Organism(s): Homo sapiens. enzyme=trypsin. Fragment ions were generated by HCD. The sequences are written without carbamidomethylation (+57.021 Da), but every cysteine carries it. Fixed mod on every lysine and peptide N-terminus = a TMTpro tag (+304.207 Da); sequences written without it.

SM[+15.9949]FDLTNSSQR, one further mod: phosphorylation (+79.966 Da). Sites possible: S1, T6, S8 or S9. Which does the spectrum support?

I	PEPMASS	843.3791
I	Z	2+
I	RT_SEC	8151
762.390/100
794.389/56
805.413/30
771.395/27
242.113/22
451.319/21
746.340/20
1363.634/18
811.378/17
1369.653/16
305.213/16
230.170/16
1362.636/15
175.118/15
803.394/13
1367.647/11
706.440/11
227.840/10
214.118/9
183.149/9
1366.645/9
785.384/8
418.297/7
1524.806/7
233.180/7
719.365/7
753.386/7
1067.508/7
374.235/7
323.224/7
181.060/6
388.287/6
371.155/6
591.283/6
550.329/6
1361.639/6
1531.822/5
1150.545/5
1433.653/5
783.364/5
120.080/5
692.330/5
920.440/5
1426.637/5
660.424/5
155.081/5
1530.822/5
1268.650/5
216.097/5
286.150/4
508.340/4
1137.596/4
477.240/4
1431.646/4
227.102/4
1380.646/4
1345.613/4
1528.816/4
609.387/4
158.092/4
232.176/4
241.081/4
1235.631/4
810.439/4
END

Site: S1. Peptide: S[+79.9663]M[+15.9949]FDLTNSSQR. There is a fit between y6 at 692.330, y7 at 805.413 and y9 at 1067.508 and S1, and none between y6 at 692.330, y7 at 805.413 and y9 at 1067.508 and T6. Looking at y5 at 591.283, y7 at 805.413 and y9 at 1067.508, the match is with S1, not with S8. Localization to S1 is in line with y5 at 591.283, y7 at 805.413 and y9 at 1067.508; localization to S9 is not.

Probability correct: 99%
Labelled peaks: y1 (175.118), y4 (477.240), y5 (591.283), y6 (692.330), y7 (805.413), y8 (920.440), y9 (1067.508), y1-NH3 (158.092), y2-NH3 (286.150), y10-CH4SO (1150.545), b4-H3PO4 (783.364), precursor-H3PO4^2 (794.389), precursor-CH4SO^2 (811.378), imm(F) (120.080), tag ion (305.213)